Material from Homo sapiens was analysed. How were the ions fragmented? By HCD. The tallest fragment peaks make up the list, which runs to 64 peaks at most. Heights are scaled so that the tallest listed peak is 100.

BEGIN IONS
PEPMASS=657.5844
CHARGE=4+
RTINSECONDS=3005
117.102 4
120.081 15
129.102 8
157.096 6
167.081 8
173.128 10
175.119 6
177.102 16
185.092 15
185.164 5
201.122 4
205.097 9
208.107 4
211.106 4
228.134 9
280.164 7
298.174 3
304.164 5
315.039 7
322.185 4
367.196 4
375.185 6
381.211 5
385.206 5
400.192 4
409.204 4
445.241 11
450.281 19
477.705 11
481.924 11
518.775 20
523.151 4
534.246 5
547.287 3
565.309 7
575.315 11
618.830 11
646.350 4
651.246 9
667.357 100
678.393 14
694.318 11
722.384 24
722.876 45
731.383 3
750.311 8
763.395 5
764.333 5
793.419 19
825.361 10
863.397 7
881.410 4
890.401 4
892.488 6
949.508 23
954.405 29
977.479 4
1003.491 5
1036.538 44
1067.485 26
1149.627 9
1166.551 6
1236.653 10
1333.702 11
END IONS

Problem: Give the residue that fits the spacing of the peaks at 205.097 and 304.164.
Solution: For a gap of 99.067, the match is valine (V), with residue mass 99.068.

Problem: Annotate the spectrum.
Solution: 120.081 -> imm. F, 129.102 -> GV-CO internal, 157.096 -> GV internal, 167.081 -> PS-H2O internal, 173.128 -> SI-CO internal, 175.119 -> y1, 177.102 -> a2, 185.092 -> PS internal, 201.122 -> SI internal, 205.097 -> b2, 228.134 -> VQ internal, 280.164 -> PSI-H2O internal, 298.174 -> PSI internal, 304.164 -> b3, 322.185 -> y2, 385.206 -> PSIS internal, 445.241 -> y12(3+), 450.281 -> y3, 477.705 -> b8(2+), 518.775 -> y9(2+), 523.151 -> DM(ox)ME internal, 534.246 -> b9(2+), 547.287 -> b5, 565.309 -> y4, 575.315 -> y10(2+), 618.830 -> y11(2+), 667.357 -> y12(2+), 678.393 -> y5, 694.318 -> b6, 722.384 -> y13-H2O(2+), 722.876 -> y13-NH3(2+), 731.383 -> y13(2+), 793.419 -> y6, 825.361 -> b7, 890.401 -> b8-CH4SO, 892.488 -> y7, 949.508 -> y8, 954.405 -> b8, 1003.491 -> b9-CH4SO, 1036.538 -> y9, 1067.485 -> b9, 1149.627 -> y10, 1166.551 -> b10, 1236.653 -> y11, 1333.702 -> y12

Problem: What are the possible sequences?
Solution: GFVKDM(ox)MELVQPSISGVDLDKFR (prob. 95%)

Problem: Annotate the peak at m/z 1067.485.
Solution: The annotation at m/z 1067.485 is b9, which stands for the first 9 residues (GFVKDMMEL), charge 1+.

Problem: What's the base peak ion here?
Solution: Assignment for m/z 667.357: y12(2+), i.e. the last 12 residues (PSISGVDLDKFR), charge 2+.